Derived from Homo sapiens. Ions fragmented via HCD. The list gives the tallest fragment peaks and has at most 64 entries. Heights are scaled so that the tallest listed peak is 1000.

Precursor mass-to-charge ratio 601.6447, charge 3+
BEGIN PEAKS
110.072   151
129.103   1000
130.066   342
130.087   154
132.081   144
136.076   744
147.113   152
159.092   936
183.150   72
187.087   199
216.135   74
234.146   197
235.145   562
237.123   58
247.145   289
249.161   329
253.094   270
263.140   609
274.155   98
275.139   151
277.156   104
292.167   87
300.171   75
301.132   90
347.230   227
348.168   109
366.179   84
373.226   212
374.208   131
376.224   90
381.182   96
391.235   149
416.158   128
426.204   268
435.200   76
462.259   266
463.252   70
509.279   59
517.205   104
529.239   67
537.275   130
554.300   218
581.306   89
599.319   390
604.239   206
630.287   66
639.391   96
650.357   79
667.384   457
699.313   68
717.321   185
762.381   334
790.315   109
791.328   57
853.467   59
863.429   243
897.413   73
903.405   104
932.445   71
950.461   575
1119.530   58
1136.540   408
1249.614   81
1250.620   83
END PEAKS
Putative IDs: {"KYVYIWSTYHDLSK": "99%"}
Chemical formula: C87H123N19O23
Error: +4.6 ppm
Bonds covered: 12 of 13
Observed mass: 1801.912 Da
Order taken from the database: K1-Y2
Peak assignments:
y1	147.11
y2	234.15
y3	347.23
y4	462.26
y5	599.32
y6	762.38
y7	863.43
y8	950.46
y9	1136.54
b2	292.17
b3	391.24
b4	554.30
b5	667.38
b6	853.47
y1-18	129.10
y1-17	130.09
y2-18	216.14
y5-18	581.31
y8-18	932.45
b2-18	274.16
b2-17	275.14
b3-18	373.23
b3-17	374.21
b4-17	537.28
b5-17	650.36
a5	639.39
int(YV-28)	235.15
int(YI-28)	249.16
int(HD)	253.09
int(YV)	263.14
int(YI)	277.16
int(IW)	300.17
int(YH)	301.13
int(HDL)	366.18
int(VYI)	376.22
int(YHD)	416.16
int(YVY)	426.20
int(TYHD)	517.21
int(YHDL)	529.24
H immonium	110.07
Y immonium	136.08
W immonium	159.09